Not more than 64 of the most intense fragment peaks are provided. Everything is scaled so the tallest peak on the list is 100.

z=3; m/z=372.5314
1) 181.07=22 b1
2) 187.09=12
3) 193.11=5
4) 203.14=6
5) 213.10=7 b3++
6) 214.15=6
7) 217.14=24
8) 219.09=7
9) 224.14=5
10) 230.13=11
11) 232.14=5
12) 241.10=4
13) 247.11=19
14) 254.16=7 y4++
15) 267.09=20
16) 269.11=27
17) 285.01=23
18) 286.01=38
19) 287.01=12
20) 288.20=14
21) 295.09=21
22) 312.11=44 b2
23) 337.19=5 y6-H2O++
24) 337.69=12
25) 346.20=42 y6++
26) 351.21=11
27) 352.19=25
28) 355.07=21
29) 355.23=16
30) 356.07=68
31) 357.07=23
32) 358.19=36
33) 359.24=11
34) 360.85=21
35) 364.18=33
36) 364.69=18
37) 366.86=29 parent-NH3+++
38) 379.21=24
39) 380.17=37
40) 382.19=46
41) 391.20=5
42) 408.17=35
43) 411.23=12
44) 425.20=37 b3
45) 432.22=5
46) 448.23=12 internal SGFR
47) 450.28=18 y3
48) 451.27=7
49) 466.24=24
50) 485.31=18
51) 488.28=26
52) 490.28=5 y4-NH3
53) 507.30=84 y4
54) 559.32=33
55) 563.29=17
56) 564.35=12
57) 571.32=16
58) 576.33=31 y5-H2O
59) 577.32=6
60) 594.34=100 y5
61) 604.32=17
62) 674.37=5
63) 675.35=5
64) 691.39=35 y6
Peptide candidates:
- (carb)-HMLPSGFRK (0.99)
PTMs: carbamylation on the N-terminus; Chemical formula: C49H78N16O12S; Calculated mass: 1114.5706 Da; From protein: Large ribosomal subunit protein eL32 (RPL32, P62910); Neutral mass: 1114.572 Da; Order taken from the database: F7-K9

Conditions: The sample was obtained from Homo sapiens. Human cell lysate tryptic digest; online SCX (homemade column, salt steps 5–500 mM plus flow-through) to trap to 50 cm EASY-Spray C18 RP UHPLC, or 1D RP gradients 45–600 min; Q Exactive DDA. The sample: material: cell lysate tryptic digest; method: 1D RP UHPLC-MS/MS, 480 min gradient. Digestion: trypsin. Fragmentation = HCD.